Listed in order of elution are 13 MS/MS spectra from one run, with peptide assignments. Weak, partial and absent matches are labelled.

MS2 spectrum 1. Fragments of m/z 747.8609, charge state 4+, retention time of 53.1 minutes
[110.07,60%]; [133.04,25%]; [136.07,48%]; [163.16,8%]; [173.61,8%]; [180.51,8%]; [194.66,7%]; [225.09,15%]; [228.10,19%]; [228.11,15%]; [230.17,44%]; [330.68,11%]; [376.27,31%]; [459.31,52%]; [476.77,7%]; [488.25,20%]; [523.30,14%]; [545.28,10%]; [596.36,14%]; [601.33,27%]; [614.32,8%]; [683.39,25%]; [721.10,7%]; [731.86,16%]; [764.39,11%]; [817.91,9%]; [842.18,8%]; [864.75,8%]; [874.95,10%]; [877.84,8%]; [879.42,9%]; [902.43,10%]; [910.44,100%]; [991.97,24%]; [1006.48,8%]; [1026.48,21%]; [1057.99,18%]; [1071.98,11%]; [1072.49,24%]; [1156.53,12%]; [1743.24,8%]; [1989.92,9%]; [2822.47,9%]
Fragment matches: 910.44 b13++; 110.07 imm H; 459.31 y2-CH4SO+; 136.07 imm Y; 230.17 tag ion; 376.27 y1+; 601.33 b3+; 133.04 imm C(cam); 683.39 y4-CH4SO+; 991.97 b14++; 1072.49 b15++ isotope; 488.25 b2+; 731.86 precursor-CH4SO++++; 225.09 int SH; 523.30 y2+; 596.36 y3-CH4SO+; 1156.53 b17-NH3++; 1071.98 b15++; 330.68 y3++; 764.39 b4+; 1006.48 y6+
Candidate: [+229.1629]-EELYQNLTREQADYC[+57.0215]VSHM[+15.9949]K[+229.1629]
Assignment confidence: probable
Monoisotopic mass: 2987.4523 Da
Share of listed intensity explained: 72%
From protein: Spectrin alpha chain, non-erythrocytic 1 (Sptan1, P16546)
Precursor neutral mass: 2987.414 Da

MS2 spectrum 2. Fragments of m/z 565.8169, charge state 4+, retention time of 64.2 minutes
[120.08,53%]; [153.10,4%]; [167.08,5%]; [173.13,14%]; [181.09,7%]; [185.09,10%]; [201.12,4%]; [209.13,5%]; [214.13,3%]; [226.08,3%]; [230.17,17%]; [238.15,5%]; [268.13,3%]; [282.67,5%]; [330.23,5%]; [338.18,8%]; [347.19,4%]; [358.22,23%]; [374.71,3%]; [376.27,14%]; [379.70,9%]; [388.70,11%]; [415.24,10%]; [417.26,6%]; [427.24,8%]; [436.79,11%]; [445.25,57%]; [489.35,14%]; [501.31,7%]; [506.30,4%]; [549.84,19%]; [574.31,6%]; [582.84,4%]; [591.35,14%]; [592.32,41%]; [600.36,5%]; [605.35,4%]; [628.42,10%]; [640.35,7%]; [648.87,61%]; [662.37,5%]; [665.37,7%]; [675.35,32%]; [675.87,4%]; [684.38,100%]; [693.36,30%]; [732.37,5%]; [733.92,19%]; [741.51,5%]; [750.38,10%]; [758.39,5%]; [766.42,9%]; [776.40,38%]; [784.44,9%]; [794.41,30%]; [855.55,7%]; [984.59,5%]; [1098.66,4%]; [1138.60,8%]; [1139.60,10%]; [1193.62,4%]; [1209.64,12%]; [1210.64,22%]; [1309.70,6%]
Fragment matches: 684.38 y10++; 648.87 y9++; 445.25 b2+; 120.08 imm F; 592.32 b3+; 776.40 b5-H2O+; 675.35 b4-H2O+; 693.36 b4+; 794.41 b5+; 358.22 b1+; 549.84 y7++; 733.92 y11++; 230.17 tag ion; 173.13 int TV-CO; 489.35 y2+; 591.35 y8++; 376.27 y1+; 436.79 y5++; 628.42 y3-NH3+; 784.44 y12++; 766.42 a5+; 427.24 b2-H2O+; 640.35 y9-NH3++; 855.55 y5-NH3+; 501.31 y6++; 181.09 int T[-18.0106]P; 665.37 a4+; 417.26 a2+; 574.31 b3-H2O+; 741.51 y4-NH3+; 984.59 y6-NH3+; 330.23 a1+; 1098.66 y7+; 582.84 y8-NH3++; 675.87 y10-NH3++; 201.12 int TV; 153.10 int T[-18.0106]P-CO
Candidate: [+229.1629]-QSFTTVADT[-18.0106]PENLRLK[+229.1629]
Assignment confidence: likely
Not ruled out: [+229.1629]-QSFTTVAD[-18.0106]TPENLRLK[+229.1629] [unlikely]
From protein: LIM zinc-binding domain-containing Nebulette (Nebl, Q9DC07)
Precursor neutral mass: 2259.238 Da

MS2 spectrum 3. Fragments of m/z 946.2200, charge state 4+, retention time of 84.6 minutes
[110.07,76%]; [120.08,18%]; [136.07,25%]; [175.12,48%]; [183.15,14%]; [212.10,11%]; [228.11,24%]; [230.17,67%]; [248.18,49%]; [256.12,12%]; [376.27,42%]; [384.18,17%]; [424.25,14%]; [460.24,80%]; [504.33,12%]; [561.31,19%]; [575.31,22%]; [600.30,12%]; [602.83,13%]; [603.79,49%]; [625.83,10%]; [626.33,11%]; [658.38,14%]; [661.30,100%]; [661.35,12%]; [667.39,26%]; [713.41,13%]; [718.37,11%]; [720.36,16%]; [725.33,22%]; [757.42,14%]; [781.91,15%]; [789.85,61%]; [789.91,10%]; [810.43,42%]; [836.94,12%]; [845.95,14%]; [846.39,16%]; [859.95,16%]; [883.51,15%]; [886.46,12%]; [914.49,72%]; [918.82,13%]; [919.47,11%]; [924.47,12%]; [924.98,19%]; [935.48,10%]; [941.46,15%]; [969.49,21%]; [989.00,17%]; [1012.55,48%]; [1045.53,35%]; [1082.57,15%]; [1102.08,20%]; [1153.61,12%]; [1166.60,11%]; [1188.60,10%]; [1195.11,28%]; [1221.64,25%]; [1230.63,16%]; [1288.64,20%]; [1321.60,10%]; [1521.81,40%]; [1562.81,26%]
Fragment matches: 661.30 b10++; 460.24 b6++; 230.17 tag ion; 789.85 b13++; 603.79 b9++; 175.12 y1+; 810.43 y7+; 1045.53 y19++; 1195.11 y22++; 1562.81 y15+; 1221.64 y12+; 725.33 b12++; 1102.08 y20++; 924.98 y17++ isotope; 120.08 imm F; 989.00 y18++; 384.18 y3-NH3+; 859.95 y16++; 846.39 b14++; 1230.63 y23++; 941.46 precursor-H2O++++; 781.91 y15++; 658.38 b4-NH3+; 924.47 y17++; 600.30 y5+; 919.47 b6+; 1166.60 y21++; 1321.60 b10+
Candidate: [+229.1629]-ARAFEDTADDAGELIEERPPFPAATAPLAQPER via the M+1 peak
Assignment confidence: probable
Monoisotopic mass: 3779.8958 Da
Share of listed intensity explained: 52%
From protein: Splicing regulator ARVCF (Arvcf, P98203)
Precursor neutral mass: 3780.851 Da (M+1 peak)

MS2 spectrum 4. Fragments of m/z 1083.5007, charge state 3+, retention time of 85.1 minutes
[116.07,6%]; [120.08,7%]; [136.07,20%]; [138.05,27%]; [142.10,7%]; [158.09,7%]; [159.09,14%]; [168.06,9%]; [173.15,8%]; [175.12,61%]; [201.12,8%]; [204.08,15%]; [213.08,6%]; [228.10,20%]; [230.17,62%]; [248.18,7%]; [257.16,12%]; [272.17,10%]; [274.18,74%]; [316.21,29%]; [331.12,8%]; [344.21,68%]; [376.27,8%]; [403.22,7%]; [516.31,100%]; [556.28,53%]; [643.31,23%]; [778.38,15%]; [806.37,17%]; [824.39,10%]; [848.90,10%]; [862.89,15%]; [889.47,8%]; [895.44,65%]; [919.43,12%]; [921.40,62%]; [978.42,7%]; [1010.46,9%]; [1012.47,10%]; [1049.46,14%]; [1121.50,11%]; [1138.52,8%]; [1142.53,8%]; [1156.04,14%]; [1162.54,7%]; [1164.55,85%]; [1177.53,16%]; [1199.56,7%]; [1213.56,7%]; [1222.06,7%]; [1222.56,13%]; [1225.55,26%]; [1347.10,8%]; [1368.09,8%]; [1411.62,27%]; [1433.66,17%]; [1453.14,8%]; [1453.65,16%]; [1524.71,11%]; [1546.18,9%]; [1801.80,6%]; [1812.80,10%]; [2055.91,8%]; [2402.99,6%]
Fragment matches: 516.31 y4+; 1164.55 y19++; 274.18 y2+; 344.21 b1+; 895.44 y7+; 230.17 tag ion; 921.40 b6+; 175.12 y1+; 556.28 b3+; 316.21 a1+; 1411.62 y11+; 1225.55 y10+; 643.31 b4+; 136.07 imm Y; 806.37 b5+; 1453.65 y24++ isotope; 1177.53 b18++; 778.38 a5+; 862.89 b13++; 159.09 imm W; 1049.46 b8+; 1156.04 y19-NH3++; 1222.56 y20++ isotope; 919.43 b14++; 257.16 y2-NH3+; 1524.71 y12+; 1121.50 y9-NH3+; 1012.47 b15++; 1010.46 y8+; 1453.14 y24++; 1347.10 y22++; 331.12 int SQD; 1138.52 y9+; 1213.56 y20-NH3++; 1222.06 y20++; 978.42 b7+; 158.09 y1-NH3+; 1162.54 b9+; 403.22 y3+; 1801.80 y14+; 213.08 int PD
Candidate: [+229.1629]-NPDSYN[+0.9840]GAIRENYIWSQDYTDLEVR
Assignment confidence: confident
Monoisotopic mass: 3247.5261 Da
Share of listed intensity explained: 82%
From protein: NudC domain-containing protein 3 (Nudcd3, Q8R1N4)
Precursor neutral mass: 3247.480 Da

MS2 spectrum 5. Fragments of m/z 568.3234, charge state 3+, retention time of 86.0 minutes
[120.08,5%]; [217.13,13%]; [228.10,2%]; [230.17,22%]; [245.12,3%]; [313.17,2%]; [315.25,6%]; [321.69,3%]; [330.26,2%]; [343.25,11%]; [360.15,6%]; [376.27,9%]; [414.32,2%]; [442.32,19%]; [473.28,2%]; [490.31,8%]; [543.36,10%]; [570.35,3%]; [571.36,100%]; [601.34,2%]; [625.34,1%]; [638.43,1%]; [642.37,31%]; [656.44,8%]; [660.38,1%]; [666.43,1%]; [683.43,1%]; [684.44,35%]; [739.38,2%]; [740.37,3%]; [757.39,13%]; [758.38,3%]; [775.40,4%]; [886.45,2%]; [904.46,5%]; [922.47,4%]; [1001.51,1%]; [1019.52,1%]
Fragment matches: 571.36 b3+; 684.44 b4+; 230.17 tag ion; 442.32 b2+; 217.13 int PF-CO; 757.39 y5-H2O+; 343.25 b1+; 543.36 a3+; 376.27 y1+; 490.31 y2+; 656.44 a4+; 315.25 a1+; 120.08 imm F; 904.46 y6-H2O+; 775.40 y5+; 922.47 y6+; 245.12 int PF; 758.38 y5-NH3+; 473.28 y2-NH3+; 414.32 a2+; 1001.51 y7-H2O+; 660.38 y4-H2O+; 1019.52 y7+; 666.43 b4-H2O+
Candidate: [+229.1629]-IVEIPFN[-17.0265]STNK[+229.1629]
Assignment confidence: likely
Precursor neutral mass: 1701.948 Da

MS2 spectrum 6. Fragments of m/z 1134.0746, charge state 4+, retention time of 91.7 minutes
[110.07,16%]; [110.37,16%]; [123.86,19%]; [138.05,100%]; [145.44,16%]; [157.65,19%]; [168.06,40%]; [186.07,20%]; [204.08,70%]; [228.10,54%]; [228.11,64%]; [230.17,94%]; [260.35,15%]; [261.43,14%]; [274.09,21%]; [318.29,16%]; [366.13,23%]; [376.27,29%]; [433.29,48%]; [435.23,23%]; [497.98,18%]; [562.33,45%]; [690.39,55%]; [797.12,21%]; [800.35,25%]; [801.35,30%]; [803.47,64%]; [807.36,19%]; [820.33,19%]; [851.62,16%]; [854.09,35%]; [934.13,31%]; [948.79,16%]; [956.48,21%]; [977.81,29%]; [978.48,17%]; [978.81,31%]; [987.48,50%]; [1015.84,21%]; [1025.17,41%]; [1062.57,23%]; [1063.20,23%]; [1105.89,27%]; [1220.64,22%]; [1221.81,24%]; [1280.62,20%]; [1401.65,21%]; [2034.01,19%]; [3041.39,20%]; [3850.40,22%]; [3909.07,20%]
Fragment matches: 230.17 tag ion; 803.47 y5+; 690.39 y4+; 433.29 y2+; 562.33 y3+; 801.35 b4+ isotope; 376.27 y1+; 800.35 b4+; 1062.57 y7+; 1220.64 y9+
Candidate: [+229.1629]-YYEDK[+229.1629]PEGGAC[+57.0215]AGVK[+229.1629]EDLGAC[+57.0215]LLQSAC[+57.0215]VLQEGK[+229.1629] via the M+1 peak
Assignment confidence: probable
Monoisotopic mass: 4531.3208 Da
Share of listed intensity explained: 28%
From protein: Cytochrome c oxidase assembly factor 5 (Coa5, Q99M07)
Precursor neutral mass: 4532.269 Da (M+1 peak)

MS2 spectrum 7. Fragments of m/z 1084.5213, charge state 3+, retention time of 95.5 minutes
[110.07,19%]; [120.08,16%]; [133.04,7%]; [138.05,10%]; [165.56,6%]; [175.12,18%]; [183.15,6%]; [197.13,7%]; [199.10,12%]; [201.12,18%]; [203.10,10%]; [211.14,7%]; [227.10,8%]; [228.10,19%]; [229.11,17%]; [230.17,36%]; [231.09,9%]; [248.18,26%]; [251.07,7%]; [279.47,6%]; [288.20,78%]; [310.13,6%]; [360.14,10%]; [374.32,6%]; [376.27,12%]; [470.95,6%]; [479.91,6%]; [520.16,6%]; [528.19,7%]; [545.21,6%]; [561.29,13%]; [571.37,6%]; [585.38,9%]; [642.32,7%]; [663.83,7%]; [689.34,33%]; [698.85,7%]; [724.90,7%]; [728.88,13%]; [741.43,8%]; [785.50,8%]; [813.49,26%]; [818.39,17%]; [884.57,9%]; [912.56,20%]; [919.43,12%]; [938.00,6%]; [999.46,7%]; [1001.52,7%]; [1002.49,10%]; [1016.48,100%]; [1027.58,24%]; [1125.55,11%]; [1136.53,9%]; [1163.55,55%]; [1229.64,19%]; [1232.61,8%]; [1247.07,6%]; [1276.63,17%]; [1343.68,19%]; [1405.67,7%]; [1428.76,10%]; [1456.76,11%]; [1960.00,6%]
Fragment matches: 1016.48 y10+; 288.20 y2+; 1163.55 y11+; 230.17 tag ion; 689.34 y7+; 813.49 b5+; 1027.58 b7+; 912.56 b6+; 1229.64 b9+; 1343.68 b10+; 201.12 a2+; 175.12 y1+; 229.11 b2+; 1276.63 y12+; 818.39 y8+; 120.08 imm F; 728.88 b11++; 561.29 y5+; 919.43 y9+; 199.10 int PT; 1456.76 b11+; 1428.76 a11+; 360.14 int TEE; 203.10 int TE-CO; 884.57 a6+; 231.09 int TE; 585.38 int LNK[+229.1629]; 785.50 a5+; 1405.67 y13+; 999.46 y10-NH3+; 133.04 imm C(cam); 663.83 b10-NH3++; 520.16 int C[+57.0215]TEE; 571.37 int NK[+229.1629]V
Candidate: DLLNK[+229.1629]VDSDNLC[+57.0215]TEEIFPTEGAGTDLR
Assignment confidence: confident
Monoisotopic mass: 3250.5866 Da
Share of listed intensity explained: 72%
From protein: NADH-ubiquinone oxidoreductase 75 kDa subunit, mitochondrial (Ndufs1, Q91VD9)
Precursor neutral mass: 3250.542 Da

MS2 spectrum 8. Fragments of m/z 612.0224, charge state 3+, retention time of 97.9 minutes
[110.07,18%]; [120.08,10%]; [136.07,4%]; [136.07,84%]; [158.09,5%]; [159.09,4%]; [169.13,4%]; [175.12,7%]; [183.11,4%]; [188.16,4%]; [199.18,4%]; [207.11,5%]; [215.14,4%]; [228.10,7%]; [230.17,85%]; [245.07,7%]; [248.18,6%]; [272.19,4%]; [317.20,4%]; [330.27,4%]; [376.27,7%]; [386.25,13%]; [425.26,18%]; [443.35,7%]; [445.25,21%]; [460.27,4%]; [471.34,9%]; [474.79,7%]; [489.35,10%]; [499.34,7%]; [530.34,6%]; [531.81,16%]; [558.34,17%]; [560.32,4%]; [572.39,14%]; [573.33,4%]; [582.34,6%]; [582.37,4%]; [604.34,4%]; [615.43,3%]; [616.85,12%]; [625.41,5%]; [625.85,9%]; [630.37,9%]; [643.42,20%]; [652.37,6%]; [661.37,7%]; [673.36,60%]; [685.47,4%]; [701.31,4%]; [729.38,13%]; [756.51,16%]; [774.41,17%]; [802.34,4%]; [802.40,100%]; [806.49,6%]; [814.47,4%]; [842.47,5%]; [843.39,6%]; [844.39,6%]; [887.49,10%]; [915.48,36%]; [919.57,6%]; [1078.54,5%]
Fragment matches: 802.40 b5+; 230.17 tag ion; 136.07 imm Y; 673.36 b4+; 915.48 b6+; 445.25 b2+; 558.34 b3+; 774.41 a5+; 756.51 y5+; 489.35 y2+; 887.49 a6+; 471.34 y2-H2O+; 245.07 int DE; 530.34 a3+; 919.57 y6+; 1078.54 b7+; 625.41 int AT[-18.0106]IK[+229.1629]; 685.47 y4+; 317.20 b1+
Candidate: [+229.1629]-SQIDELYAT[-18.0106]IK[+229.1629]I
Assignment confidence: probable
Monoisotopic mass: 1833.0653 Da
Share of listed intensity explained: 61%
From protein: Long-chain-fatty-acid--CoA ligase 1 (Acsl1, P41216)
Precursor neutral mass: 1833.045 Da

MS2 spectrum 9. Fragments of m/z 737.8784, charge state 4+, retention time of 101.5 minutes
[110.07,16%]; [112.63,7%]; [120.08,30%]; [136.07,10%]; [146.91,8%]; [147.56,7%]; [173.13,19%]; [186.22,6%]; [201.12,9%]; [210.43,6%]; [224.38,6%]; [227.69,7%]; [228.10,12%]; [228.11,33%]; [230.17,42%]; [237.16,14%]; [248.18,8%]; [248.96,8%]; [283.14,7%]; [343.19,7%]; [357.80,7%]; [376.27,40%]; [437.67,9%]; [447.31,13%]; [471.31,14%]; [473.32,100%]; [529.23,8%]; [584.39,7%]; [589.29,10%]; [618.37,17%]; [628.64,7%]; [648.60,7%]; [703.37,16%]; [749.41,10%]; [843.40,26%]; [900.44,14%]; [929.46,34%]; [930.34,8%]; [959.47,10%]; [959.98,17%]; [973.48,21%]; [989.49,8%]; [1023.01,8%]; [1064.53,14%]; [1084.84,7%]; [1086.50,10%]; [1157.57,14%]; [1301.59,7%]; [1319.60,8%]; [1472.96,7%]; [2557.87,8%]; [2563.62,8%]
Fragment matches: 473.32 y2+; 230.17 tag ion; 376.27 y1+; 929.46 b6+; 120.08 imm F; 843.40 b13++; 973.48 b15++; 173.13 int VT-CO; 703.37 y4+; 471.31 b2+; 1064.53 b17-H2O++; 1157.57 b8+; 237.16 y2++; 201.12 int VT; 1023.01 b16++; 584.39 b3+; 343.19 y4-H2O++
Candidate: [+229.1629]-LQLDDDIDGEARDLFVTVDDPK[+229.1629] via the M+1 peak
Assignment confidence: probable
Monoisotopic mass: 2946.5228 Da
Share of listed intensity explained: 55%
From protein: Sorting nexin-30 (Snx30, Q8CE50)
Precursor neutral mass: 2947.484 Da (M+1 peak)

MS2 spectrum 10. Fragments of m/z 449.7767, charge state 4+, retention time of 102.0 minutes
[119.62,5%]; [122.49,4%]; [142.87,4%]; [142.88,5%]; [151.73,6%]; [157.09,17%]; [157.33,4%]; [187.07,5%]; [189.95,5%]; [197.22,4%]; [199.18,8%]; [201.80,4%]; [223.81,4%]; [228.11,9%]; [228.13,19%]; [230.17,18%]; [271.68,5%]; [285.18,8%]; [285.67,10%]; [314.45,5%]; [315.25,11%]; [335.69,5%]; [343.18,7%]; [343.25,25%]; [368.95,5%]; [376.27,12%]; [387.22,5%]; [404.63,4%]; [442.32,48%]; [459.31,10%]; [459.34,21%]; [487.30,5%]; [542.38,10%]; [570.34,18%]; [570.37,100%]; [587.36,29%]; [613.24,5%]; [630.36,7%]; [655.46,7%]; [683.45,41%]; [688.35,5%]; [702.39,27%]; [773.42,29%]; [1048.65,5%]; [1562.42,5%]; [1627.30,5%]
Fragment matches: 570.37 b3+; 442.32 b2+; 683.45 b4+; 587.36 y3+; 773.42 y5+; 702.39 y4+; 343.25 b1+; 228.13 int VQ; 570.34 y3-NH3+; 230.17 tag ion; 157.09 int GV; 376.27 y1+; 315.25 a1+; 542.38 a3+; 285.67 y3-NH3++; 459.31 y2+; 285.18 y3-H2O++; 343.18 y4-NH3++; 655.46 a4+; 387.22 y5++; 187.07 int AD
Candidate: [+229.1629]-IVQLLAGVADQT[-18.0106]K[+229.1629]
Assignment confidence: probable
Monoisotopic mass: 1795.0973 Da
Share of listed intensity explained: 76%
From protein: Electrogenic aspartate/glutamate antiporter SLC25A12, mitochondrial (Slc25a12, Q8BH59)
Precursor neutral mass: 1795.078 Da

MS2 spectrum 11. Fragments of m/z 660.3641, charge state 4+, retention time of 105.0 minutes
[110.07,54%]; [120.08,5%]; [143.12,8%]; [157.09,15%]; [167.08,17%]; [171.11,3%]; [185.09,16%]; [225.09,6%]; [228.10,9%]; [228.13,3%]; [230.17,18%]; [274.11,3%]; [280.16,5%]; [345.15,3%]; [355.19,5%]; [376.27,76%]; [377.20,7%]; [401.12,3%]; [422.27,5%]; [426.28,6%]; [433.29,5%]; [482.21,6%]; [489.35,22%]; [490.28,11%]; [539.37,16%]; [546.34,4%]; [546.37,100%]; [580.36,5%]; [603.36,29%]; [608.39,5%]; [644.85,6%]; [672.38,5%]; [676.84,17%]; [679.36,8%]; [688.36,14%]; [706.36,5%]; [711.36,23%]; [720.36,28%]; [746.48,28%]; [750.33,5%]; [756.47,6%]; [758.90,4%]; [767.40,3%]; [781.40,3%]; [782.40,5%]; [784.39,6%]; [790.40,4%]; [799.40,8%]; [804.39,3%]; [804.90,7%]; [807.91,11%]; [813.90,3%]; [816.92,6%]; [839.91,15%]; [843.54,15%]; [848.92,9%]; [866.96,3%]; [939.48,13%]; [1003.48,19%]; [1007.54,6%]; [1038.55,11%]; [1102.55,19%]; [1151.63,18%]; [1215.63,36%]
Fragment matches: 546.37 y3+; 376.27 y1+; 110.07 imm H; 1215.63 b9+; 603.36 b3+; 720.36 b11++; 746.48 y5+; 711.36 b11-H2O++; 489.35 y2+; 1003.48 b7+; 1102.55 b8+; 230.17 tag ion; 1151.63 b9-CH4SO+; 676.84 b10++; 167.08 int PS-H2O; 539.37 b3-CH4SO+; 185.09 int PS; 839.91 b13-H2O++; 843.54 y6+; 157.09 int PS-CO; 939.48 b7-CH4SO+; 490.28 b2+; 1038.55 b8-CH4SO+; 848.92 b13++; 679.36 y17+++; 143.12 int AV-CO; 377.20 b1+; 426.28 b2-CH4SO+; 482.21 int HSWA; 225.09 int HS; 355.19 int AVPS; 672.38 b4+; 422.27 y6++; 608.39 b4-CH4SO+; 345.15 int SWA; 804.39 b12-H2O++; 171.11 int AV; 401.12 int S[-18.0106]SED; 274.11 int SW
Candidate: [+229.1629]-M[+15.9949]LIS[-18.0106]SEDVLHSWAVPSLGLK[+229.1629]
Assignment confidence: possible
Not ruled out: [+229.1629]-M[+15.9949]LISS[-18.0106]EDVLHSWAVPSLGLK[+229.1629] [unlikely]; [+229.1629]-M[+15.9949]LISSED[-18.0106]VLHSWAVPSLGLK[+229.1629] [unlikely]; [+229.1629]-M[+15.9949]LISSE[-18.0106]DVLHSWAVPSLGLK[+229.1629] [unlikely]
Precursor neutral mass: 2637.427 Da

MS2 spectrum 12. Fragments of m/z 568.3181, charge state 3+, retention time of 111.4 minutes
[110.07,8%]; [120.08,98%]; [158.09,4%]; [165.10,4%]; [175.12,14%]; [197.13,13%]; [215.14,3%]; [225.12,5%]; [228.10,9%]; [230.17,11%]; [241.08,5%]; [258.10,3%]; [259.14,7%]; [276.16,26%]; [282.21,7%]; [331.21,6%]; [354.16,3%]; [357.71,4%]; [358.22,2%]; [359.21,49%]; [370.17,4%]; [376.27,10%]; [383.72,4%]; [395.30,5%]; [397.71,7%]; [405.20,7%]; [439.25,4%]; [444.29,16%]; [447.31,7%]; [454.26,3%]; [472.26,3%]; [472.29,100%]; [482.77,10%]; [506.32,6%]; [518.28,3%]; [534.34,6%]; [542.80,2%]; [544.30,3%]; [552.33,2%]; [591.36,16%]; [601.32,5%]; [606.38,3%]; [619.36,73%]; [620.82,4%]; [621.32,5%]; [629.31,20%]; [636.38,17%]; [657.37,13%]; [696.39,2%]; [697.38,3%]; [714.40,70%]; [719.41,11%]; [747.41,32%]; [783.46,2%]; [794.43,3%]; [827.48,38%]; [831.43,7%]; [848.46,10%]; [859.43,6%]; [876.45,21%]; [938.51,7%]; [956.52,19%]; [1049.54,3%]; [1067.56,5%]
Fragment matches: 472.29 b2+; 120.08 imm F; 619.36 b3+; 714.40 y6+; 359.21 b1+; 827.48 y7+; 747.41 b4+; 276.16 y2+; 876.45 b5+; 956.52 y8+; 591.36 a3+; 444.29 a2+; 175.12 y1+; 197.13 int LT[-18.0106]; 230.17 tag ion; 719.41 a4+; 848.46 a5+; 405.20 y3+; 259.14 y2-NH3+; 938.51 y8-H2O+; 331.21 a1+; 859.43 b5-NH3+; 1067.56 y9-NH3+; 601.32 y5+; 158.09 y1-NH3+; 439.25 int ELLT[-18.0106]; 357.71 y6++; 697.38 y6-NH3+; 518.28 y4+; 258.10 int QE; 696.39 y6-H2O+
Candidate: [+229.1629]-ELFQELLT[-18.0106]LETR
Assignment confidence: probable
Monoisotopic mass: 1701.9504 Da
Share of listed intensity explained: 78%
From protein: GTP-binding protein Di-Ras1 (Diras1, Q91Z61)
Precursor neutral mass: 1701.932 Da

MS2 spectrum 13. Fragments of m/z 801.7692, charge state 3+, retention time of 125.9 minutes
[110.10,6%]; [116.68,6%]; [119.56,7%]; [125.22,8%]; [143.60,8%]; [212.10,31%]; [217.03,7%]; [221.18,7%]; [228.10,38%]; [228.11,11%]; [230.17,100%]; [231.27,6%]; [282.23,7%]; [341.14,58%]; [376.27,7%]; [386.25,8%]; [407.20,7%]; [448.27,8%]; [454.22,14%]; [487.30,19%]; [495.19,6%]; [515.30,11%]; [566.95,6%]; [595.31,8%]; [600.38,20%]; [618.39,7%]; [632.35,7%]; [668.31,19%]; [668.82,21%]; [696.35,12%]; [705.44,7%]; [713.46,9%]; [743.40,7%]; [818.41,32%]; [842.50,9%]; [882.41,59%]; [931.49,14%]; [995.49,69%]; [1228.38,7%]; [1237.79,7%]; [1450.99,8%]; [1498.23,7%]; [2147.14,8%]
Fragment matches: 230.17 tag ion; 995.49 b7+; 882.41 b6+; 341.14 int PNE; 818.41 b6-CH4SO+; 600.38 y3+; 487.30 y2+; 931.49 b7-CH4SO+; 454.22 int LPNE; 696.35 b4+; 713.46 y4+; 842.50 y5+; 595.31 b3+; 448.27 b2+; 632.35 b4-CH4SO+; 376.27 y1+
Candidate: [+229.1629]-AFM[+15.9949]TADLPNELIELLE[-18.0106]K[+229.1629]
Assignment confidence: probable
Monoisotopic mass: 2402.3173 Da
Share of listed intensity explained: 62%
Precursor neutral mass: 2402.286 Da

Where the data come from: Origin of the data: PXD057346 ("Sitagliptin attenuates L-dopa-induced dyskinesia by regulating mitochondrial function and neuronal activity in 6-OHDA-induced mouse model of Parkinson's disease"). The sample material stems from Mus musculus. The study tests whether sitagliptin, an antidiabetic drug, reduces L-dopa-induced dyskinesia in a mouse model of Parkinson's disease made by unilateral 6-OHDA lesion. Lesioned mice received L-dopa with vehicle or with sitagliptin for 11 days, and striatal proteomes were compared by TMT 11-plex labelling with high-pH fractionation. Recorded for this sample: run type: fraction series; material: striatum; mixed conditions: vehicle + L-dopa and sitagliptin + L-dopa; fraction: fraction 07. The proteins underwent trypsin digestion. Fragmentation was carried out by HCD, with Orbitrap Exploris 240 as the instrument.